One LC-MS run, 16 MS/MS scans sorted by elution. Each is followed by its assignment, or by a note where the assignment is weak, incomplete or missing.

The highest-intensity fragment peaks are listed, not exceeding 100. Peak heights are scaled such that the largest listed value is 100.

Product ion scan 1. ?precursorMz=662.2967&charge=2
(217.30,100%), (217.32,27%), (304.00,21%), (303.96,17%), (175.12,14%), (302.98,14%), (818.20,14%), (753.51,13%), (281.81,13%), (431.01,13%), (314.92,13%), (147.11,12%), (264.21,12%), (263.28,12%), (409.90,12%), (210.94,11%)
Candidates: unassigned
Measured neutral mass: 1322.579 Da

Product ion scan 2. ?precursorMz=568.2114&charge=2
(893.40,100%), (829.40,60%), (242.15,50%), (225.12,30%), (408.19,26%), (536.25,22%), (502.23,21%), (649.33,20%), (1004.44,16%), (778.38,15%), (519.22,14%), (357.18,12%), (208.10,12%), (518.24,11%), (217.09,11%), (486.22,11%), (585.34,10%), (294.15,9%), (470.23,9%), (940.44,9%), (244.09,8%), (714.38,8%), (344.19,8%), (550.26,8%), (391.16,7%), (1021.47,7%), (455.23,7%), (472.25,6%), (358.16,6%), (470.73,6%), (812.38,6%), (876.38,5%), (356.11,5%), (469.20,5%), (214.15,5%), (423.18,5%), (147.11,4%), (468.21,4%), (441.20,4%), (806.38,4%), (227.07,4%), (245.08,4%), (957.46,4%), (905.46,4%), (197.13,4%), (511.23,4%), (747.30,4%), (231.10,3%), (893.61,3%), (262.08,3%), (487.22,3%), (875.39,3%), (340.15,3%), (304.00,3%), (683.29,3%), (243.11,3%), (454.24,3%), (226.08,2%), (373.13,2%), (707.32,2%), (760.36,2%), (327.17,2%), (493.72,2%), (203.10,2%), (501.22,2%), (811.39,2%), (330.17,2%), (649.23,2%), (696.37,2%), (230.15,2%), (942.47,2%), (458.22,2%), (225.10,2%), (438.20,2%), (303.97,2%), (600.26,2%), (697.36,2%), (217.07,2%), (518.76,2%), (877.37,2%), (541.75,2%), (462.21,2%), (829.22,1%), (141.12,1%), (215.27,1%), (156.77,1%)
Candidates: unassigned
Measured neutral mass: 1134.408 Da

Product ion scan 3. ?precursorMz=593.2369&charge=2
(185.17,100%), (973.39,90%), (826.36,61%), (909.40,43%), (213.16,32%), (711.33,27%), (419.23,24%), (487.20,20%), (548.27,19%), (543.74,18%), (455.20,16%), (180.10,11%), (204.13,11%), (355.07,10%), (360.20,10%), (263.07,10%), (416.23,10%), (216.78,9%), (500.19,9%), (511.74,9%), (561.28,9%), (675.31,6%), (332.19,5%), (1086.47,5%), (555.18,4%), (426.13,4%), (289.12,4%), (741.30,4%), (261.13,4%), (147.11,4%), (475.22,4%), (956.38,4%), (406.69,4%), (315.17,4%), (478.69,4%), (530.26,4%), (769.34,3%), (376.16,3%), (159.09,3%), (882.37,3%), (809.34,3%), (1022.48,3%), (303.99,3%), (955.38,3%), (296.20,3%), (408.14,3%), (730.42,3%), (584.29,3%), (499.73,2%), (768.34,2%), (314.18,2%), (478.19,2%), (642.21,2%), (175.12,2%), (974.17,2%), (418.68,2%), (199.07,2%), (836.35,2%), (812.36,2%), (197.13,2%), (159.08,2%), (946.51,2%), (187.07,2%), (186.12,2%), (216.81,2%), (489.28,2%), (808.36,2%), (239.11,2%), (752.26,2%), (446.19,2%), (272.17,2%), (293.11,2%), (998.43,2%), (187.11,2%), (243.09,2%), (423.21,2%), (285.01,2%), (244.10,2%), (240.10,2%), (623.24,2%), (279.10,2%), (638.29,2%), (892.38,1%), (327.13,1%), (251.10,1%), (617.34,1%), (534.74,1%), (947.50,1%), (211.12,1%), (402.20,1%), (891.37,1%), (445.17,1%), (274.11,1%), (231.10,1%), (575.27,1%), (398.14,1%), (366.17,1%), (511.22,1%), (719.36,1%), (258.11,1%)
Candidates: not identified
Measured neutral mass: 1184.459 Da

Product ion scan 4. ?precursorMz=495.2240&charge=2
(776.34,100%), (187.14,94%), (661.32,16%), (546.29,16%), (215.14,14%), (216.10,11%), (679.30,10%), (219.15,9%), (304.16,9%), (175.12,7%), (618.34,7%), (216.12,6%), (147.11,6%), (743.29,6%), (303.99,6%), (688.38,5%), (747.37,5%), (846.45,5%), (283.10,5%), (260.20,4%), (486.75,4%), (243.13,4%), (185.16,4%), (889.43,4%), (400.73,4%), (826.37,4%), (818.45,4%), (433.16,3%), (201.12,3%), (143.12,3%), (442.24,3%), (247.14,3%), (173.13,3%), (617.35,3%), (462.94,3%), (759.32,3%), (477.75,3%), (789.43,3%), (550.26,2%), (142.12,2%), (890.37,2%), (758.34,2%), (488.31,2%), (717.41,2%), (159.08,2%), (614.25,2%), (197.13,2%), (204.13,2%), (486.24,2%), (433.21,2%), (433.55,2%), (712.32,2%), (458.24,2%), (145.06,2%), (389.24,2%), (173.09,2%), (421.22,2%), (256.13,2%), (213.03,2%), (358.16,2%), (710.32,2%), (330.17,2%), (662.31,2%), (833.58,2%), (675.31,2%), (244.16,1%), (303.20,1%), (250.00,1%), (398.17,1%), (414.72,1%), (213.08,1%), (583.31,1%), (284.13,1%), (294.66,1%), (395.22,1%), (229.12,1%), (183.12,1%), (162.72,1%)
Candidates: {"VFEEYM[Oxidation]R": "40%"}
Measured neutral mass: 988.433 Da
What each peak is:
* 679.30 = y5-CH4SO
* 219.15 = a2
* 175.12 = y1
* 743.29 = y5
* 826.37 = y6-CH4SO
* 247.14 = b2
* 550.26 = y4-CH4SO
* 890.37 = y6
* 614.25 = y4
* 421.22 = y3-CH4SO
Likely co-fragmented peptide: TIDDLEER/2 at m/z 495.74, with b2 215.14, y2 304.16, y4 546.29, y5 661.32, y6 776.34, y7 889.43

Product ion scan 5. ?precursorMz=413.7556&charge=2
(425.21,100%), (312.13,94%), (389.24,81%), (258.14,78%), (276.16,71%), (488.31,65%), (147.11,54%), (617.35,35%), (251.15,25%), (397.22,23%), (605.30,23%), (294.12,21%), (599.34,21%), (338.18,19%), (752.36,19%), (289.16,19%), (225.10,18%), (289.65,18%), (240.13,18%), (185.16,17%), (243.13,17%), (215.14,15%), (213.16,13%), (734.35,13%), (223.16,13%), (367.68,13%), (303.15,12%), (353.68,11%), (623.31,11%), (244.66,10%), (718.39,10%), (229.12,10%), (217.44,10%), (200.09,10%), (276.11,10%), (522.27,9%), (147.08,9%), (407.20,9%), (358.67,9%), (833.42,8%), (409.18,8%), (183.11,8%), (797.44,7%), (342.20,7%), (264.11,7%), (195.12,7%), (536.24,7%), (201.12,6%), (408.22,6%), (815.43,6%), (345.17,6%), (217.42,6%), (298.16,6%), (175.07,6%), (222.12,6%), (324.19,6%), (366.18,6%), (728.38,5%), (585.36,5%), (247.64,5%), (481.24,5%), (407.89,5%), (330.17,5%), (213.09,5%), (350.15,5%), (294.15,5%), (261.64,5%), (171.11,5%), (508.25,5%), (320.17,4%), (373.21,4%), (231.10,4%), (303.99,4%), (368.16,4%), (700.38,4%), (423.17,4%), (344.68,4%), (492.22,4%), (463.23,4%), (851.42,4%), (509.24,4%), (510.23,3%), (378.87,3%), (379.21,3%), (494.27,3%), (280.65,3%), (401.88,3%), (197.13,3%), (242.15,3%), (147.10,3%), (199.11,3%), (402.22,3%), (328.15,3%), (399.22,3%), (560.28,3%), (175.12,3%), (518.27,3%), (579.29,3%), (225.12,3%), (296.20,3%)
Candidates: {"IQPVIEK": "40%"}
Measured neutral mass: 825.497 Da
What each peak is:
* 389.24 = y3
* 258.14 = y2-H2O
* 276.16 = y2
* 488.31 = y4
* 147.11 = y1
* 244.66 = y4 2+
* 342.20 = int(VIE)
* 324.19 = int(VIE-H2O)
* 585.36 = y5
* 242.15 = b2
* 225.12 = b2-NH3

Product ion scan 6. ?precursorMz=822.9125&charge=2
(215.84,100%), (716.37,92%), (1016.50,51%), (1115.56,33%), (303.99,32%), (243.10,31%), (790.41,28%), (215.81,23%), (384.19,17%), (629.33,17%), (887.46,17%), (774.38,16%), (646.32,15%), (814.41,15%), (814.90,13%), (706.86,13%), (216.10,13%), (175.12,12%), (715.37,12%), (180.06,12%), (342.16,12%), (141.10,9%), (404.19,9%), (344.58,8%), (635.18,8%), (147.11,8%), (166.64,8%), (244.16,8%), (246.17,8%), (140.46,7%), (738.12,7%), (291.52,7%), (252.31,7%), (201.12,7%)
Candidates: unknown
Measured neutral mass: 1643.810 Da

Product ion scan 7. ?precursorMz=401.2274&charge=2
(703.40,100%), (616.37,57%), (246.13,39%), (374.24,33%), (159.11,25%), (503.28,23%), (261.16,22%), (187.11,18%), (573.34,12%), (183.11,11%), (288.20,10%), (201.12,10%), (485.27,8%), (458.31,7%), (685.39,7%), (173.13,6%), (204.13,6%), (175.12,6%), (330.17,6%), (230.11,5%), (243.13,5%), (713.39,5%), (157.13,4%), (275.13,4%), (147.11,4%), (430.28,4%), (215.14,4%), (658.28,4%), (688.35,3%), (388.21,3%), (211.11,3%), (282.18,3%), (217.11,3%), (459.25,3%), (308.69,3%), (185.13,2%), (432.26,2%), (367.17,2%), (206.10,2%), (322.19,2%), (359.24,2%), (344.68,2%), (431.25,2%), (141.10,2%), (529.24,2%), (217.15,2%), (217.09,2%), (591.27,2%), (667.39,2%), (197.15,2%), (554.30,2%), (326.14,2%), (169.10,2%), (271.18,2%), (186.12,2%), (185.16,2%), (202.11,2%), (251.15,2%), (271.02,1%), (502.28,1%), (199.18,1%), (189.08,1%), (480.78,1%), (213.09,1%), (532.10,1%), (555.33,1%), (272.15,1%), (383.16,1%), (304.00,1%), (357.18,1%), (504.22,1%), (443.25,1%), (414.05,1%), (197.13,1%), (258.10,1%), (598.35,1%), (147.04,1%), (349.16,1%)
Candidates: {"LDDLGLR": "60%", "LEEAALR": "15%", "EVDGLLR": "10%"}
Measured neutral mass: 800.440 Da
What each peak is (best match):
* 573.34 = y5
* 288.20 = y2
* 201.12 = a2
* 458.31 = y4
* 175.12 = y1
* 688.35 = y6
* 211.11 = b2-H2O
* 344.68 = y6 2+
* 326.14 = b3-H2O
* 271.18 = y2-NH3
* 555.33 = y5-H2O

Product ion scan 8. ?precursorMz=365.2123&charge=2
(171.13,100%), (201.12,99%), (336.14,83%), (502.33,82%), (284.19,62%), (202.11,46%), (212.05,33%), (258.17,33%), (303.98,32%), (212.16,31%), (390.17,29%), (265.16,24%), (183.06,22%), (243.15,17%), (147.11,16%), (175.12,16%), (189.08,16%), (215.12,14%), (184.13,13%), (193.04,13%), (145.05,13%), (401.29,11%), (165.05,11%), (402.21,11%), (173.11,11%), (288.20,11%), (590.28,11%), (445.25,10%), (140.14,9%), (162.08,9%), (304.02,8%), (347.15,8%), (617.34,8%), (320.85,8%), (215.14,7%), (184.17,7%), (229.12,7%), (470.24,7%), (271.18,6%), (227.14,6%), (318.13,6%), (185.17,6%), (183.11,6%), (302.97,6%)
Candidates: unassigned
Measured neutral mass: 728.410 Da

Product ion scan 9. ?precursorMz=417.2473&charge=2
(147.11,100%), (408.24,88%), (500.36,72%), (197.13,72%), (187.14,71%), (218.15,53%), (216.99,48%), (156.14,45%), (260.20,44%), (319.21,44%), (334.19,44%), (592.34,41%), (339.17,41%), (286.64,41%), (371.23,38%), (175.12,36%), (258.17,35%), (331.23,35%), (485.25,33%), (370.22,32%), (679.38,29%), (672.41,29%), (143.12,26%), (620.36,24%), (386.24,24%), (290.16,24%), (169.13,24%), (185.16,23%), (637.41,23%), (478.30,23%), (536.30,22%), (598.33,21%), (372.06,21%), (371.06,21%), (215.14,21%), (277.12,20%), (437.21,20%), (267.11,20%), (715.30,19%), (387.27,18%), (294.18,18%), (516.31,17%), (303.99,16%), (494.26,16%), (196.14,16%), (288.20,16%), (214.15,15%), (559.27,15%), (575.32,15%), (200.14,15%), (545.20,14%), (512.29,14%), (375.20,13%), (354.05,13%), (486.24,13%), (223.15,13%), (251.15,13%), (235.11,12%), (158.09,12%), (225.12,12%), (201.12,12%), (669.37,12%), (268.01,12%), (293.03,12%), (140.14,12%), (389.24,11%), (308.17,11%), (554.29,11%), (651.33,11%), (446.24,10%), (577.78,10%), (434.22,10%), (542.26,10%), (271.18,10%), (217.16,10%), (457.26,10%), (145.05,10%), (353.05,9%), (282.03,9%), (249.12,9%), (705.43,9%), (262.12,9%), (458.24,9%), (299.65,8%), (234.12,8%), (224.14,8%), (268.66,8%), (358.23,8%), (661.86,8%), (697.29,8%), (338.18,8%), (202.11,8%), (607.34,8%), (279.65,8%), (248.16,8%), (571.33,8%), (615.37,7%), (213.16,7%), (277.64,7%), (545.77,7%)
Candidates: {"QLNFLAK": "98%"}
Calculated monoisotopic mass: 832.4807 Da
Share of listed intensity explained: 27%
Bonds covered: 6 of 6
Protein's organism: Bos taurus
Measured neutral mass: 832.480 Da
What each peak is:
* 147.11 = y1
* 408.24 = parent-H2O 2+
* 218.15 = y2
* 592.34 = y5
* 339.17 = b3-NH3
* 331.23 = y3
* 485.25 = b4-H2O
* 478.30 = y4
* 598.33 = b5-H2O
* 214.15 = a2
* 575.32 = y5-NH3
* 200.14 = y2-H2O
* 375.20 = int(LNF)
* 486.24 = b4-NH3
* 225.12 = b2-NH3
* 201.12 = y2-NH3
* 669.37 = b6-H2O
* 446.24 = int(NFLA)
* 705.43 = y6
* 224.14 = b2-H2O
* 338.18 = b3-H2O
Likely co-fragmented peptide: GIHEYDFEIK/3 at m/z 417.54, with y2 260.20, b3 308.17, y3 389.24, b4 437.21, y4 536.30

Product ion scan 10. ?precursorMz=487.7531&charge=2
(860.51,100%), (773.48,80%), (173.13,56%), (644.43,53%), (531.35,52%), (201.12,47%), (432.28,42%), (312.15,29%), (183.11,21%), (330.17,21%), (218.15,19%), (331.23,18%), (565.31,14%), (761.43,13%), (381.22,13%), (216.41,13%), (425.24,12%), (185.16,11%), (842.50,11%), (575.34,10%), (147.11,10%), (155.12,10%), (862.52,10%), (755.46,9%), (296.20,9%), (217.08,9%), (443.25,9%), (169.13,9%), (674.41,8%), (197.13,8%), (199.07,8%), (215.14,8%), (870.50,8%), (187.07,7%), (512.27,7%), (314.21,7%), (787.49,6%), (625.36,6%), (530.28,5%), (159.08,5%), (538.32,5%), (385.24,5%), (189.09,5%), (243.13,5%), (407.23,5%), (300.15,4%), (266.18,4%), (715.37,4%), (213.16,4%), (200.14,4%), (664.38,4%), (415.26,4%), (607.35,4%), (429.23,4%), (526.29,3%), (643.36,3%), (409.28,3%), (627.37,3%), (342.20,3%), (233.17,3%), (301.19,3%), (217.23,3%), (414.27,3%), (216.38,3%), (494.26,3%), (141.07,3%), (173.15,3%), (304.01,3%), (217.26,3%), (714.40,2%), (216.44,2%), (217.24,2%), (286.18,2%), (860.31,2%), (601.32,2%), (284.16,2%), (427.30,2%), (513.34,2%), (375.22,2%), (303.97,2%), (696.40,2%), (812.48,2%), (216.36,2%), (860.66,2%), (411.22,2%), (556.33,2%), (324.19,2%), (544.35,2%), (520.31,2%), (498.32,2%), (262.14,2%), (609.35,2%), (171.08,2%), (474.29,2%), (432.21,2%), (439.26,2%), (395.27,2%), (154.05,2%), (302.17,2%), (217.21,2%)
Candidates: no peptide assigned
Measured neutral mass: 973.492 Da
Seems to contain ions of: LSEIVTLAK/2 at m/z 487.30, with y1 147.11, b2 201.12, y2 218.15, b3 330.17, y3 331.23, y4 432.28, b4 443.25, y5 531.35, b6 643.36, y6 644.43, y7 773.48, y8 860.51

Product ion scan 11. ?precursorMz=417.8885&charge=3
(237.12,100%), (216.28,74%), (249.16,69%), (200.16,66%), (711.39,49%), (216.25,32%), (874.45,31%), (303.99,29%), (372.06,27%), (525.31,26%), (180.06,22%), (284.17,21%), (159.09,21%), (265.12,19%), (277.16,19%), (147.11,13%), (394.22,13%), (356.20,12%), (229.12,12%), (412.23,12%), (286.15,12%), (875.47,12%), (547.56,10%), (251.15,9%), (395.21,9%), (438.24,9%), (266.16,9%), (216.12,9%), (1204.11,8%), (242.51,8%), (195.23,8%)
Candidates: unknown
Measured neutral mass: 1250.644 Da

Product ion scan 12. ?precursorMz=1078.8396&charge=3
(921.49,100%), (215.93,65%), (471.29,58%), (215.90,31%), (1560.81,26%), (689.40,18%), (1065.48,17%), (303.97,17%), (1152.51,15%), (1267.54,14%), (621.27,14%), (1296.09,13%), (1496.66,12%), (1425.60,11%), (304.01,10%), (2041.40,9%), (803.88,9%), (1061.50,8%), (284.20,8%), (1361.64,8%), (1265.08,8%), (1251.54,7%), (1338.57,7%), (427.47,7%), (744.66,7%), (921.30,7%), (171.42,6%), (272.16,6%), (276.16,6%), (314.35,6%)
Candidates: none found
Measured neutral mass: 3233.497 Da

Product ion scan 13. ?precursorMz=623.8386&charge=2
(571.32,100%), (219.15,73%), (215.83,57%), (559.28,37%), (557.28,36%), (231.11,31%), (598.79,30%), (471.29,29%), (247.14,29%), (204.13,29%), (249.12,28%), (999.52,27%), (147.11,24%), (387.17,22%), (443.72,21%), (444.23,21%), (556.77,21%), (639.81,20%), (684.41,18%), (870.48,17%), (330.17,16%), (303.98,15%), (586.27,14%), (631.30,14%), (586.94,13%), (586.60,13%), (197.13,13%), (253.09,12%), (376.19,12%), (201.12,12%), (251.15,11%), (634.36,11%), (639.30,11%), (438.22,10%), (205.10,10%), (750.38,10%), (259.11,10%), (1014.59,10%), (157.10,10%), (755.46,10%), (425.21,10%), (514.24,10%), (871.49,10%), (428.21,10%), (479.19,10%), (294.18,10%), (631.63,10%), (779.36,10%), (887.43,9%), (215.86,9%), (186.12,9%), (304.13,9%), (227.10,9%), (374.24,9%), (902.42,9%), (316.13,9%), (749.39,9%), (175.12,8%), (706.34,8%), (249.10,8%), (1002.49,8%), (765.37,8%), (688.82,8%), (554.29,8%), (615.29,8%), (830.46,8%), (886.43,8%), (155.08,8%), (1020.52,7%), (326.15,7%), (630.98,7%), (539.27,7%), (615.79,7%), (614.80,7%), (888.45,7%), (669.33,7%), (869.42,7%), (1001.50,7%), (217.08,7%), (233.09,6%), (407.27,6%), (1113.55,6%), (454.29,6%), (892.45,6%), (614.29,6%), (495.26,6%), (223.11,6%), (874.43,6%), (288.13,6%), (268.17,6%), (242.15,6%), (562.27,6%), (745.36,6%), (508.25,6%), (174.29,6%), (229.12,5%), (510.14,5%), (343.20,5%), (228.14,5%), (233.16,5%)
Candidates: no confident match
Measured neutral mass: 1245.663 Da

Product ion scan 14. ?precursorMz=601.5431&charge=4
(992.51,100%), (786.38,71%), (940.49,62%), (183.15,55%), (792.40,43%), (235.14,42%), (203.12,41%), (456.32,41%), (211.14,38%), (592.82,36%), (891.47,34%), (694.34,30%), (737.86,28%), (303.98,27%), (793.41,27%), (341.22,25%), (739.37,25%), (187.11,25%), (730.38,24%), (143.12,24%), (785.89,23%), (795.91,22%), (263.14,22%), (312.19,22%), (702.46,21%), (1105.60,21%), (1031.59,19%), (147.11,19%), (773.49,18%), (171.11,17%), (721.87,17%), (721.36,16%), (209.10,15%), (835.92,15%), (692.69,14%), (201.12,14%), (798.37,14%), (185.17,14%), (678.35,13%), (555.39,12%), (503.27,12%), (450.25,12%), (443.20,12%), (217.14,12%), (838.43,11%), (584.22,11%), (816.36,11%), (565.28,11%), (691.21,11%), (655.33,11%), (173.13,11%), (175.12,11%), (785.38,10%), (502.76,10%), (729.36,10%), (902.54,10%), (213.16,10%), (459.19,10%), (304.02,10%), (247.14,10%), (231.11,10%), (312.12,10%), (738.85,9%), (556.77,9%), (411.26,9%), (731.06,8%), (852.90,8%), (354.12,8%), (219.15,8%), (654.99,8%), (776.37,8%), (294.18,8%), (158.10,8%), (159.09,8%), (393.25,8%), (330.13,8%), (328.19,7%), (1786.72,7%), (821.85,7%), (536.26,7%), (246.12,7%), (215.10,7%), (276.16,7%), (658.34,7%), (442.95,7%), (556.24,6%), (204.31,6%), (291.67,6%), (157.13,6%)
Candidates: {"AHPFFESISWEDLHHQTPPK": "50%"}
Measured neutral mass: 2402.143 Da
What each peak is:
* 694.34 = y11 2+
* 737.86 = y12 2+
* 341.22 = y3
* 785.89 = y13-NH3 2+
* 147.11 = y1
* 171.11 = y3 2+
* 209.10 = b2
* 816.36 = b7
* 159.09 = imm W

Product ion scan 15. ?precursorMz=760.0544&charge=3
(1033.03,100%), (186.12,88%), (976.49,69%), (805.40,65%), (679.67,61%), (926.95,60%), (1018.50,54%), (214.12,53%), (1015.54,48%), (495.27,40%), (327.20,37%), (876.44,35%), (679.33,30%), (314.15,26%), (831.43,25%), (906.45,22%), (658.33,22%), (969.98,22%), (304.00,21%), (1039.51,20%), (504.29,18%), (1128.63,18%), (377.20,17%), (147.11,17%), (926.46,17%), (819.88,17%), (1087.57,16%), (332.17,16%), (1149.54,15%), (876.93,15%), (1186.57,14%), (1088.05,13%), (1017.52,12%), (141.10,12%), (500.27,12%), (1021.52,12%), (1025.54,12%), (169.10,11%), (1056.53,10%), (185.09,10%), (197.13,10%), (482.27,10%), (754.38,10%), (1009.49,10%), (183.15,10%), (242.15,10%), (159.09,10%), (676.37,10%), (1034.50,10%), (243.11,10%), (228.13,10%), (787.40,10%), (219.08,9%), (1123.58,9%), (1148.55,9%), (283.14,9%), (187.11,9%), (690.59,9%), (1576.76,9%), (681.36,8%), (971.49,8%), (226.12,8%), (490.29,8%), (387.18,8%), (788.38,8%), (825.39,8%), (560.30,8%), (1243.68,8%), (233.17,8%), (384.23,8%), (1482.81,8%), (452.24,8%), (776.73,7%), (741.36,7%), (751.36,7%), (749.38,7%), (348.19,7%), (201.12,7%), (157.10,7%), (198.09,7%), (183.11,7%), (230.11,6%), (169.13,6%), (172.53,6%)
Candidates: {"NVLVTLYERDEDNNLLTEK": "85%"}
Calculated monoisotopic mass: 2277.1489 Da
Share of listed intensity explained: 32%
Bonds covered: 7 of 18
Protein's organism: Bos taurus
Measured neutral mass: 2277.141 Da
What each peak is:
* 1033.03 = y17 2+
* 186.12 = a2
* 976.49 = y16 2+
* 926.95 = y15 2+
* 214.12 = b2
* 327.20 = b3
* 658.33 = b11-NH3 2+
* 377.20 = y3
* 147.11 = y1
* 819.88 = y13 2+
* 754.38 = parent-NH3 3+
* 490.29 = y4

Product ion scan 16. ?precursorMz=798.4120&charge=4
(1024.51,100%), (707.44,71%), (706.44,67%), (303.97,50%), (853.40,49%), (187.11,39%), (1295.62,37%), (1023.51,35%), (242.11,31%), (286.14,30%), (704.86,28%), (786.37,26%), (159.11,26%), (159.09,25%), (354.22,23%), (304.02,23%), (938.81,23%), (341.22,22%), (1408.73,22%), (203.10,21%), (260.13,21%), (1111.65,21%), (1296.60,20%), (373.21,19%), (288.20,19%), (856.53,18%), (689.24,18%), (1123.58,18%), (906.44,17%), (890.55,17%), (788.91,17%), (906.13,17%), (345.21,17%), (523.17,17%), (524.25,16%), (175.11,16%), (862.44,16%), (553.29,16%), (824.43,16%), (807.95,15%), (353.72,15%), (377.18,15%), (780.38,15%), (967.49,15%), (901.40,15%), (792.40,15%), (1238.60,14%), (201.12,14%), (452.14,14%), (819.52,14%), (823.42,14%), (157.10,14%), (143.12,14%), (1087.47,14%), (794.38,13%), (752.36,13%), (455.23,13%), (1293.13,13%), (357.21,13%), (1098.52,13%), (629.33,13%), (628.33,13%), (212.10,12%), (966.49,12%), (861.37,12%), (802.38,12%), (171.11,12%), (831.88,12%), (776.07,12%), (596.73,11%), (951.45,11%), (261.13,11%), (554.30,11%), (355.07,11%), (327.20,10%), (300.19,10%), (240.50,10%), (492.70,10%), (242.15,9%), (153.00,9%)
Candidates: none found
Measured neutral mass: 3189.619 Da

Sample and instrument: The material is from Bos taurus. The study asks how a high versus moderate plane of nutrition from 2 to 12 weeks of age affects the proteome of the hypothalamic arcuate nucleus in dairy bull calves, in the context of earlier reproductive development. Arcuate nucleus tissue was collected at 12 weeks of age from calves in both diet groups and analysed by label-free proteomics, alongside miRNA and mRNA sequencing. Sample conditions: material: hypothalamic arcuate nucleus. Proteins were subjected to digestion with trypsin. The measurements used Q Exactive HF as the mass spectrometer and HCD for fragmentation.